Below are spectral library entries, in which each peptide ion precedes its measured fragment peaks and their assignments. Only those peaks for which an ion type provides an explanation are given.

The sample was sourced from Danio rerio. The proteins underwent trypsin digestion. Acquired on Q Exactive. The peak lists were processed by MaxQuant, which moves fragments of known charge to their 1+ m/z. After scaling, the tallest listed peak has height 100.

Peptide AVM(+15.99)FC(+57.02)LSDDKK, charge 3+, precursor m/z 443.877
120.081 = 47% [immonium F]
129.102 = 61% [y1-H2O]
130.086 = 12% [y1-NH3]
133.043 = 11% [immonium C(cam)]
138.107 = 8% [y2++]
143.118 = 100% [a2]
147.113 = 26% [y1]
171.113 = 31% [b2]
173.128 = 6% [internal LS-CO]
183.113 = 6% [internal LS-H2O]
195.621 = 5% [y3++]
201.123 = 6% [internal LS]
203.066 = 3% [internal SD]
267.115 = 25% [internal M(+15.99)F-CO]
275.207 = 24% [y2]
295.111 = 8% [internal M(+15.99)F]
296.648 = 4% [y5++]
308.107 = 3% [internal FC(+57.02)]
318.148 = 19% [b3]
390.235 = 8% [y3]
455.141 = 11% [internal M(+15.99)FC(+57.02)]
465.217 = 6% [b4]
505.264 = 7% [y4]
592.293 = 44% [y5]
705.372 = 19% [y6]
865.399 = 14% [y7]
1012.466 = 5% [y8]
1095.514 = 11% [y9-CH4SO]
Probability: 99%

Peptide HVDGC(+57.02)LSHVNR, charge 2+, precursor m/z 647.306
110.071 = 81% [immonium H]
175.119 = 19% [y1]
201.123 = 4% [internal LS]
209.140 = 77% [a2]
225.097 = 2% [internal SH]
237.134 = 54% [b2]
289.160 = 5% [y2]
334.150 = 9% [b3-H2O]
352.158 = 7% [b3]
388.231 = 3% [y3]
525.288 = 2% [y4]
578.772 = 3% [y10++]
612.316 = 9% [y5]
682.290 = 2% [b6]
725.405 = 3% [y6]
769.322 = 3% [b7]
942.449 = 27% [y8]
1040.438 = 6% [y9-NH3]
1057.480 = 100% [y9]
1156.541 = 26% [y10]
Probability: 99%

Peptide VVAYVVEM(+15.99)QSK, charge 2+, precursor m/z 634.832
101.071 = 4% [immonium Q]
102.055 = 7% [immonium E]
129.102 = 28% [y1-H2O]
130.086 = 12% [y1-NH3]
136.075 = 33% [immonium Y]
147.113 = 34% [y1]
171.149 = 100% [a2]
199.144 = 83% [b2]
207.113 = 18% [internal AY-CO]
216.099 = 4% [internal QS]
235.108 = 19% [internal AY]
235.143 = 12% [internal YV-CO]
242.186 = 5% [a3]
263.139 = 17% [internal YV]
270.181 = 45% [b3]
334.176 = 16% [internal VAY]
345.178 = 5% [y3-NH3]
362.205 = 7% [y3]
405.250 = 9% [a4]
433.244 = 14% [b4]
445.240 = 10% [y4-CH4SO]
509.238 = 14% [y4]
574.281 = 5% [y5-CH4SO]
638.281 = 26% [y5]
673.351 = 20% [y6-CH4SO]
737.348 = 51% [y6]
772.417 = 14% [y7-CH4SO]
836.419 = 31% [y7]
935.478 = 13% [y8-CH4SO]
999.480 = 22% [y8]
1006.520 = 36% [y9-CH4SO]
1070.517 = 42% [y9]
Probability: 99%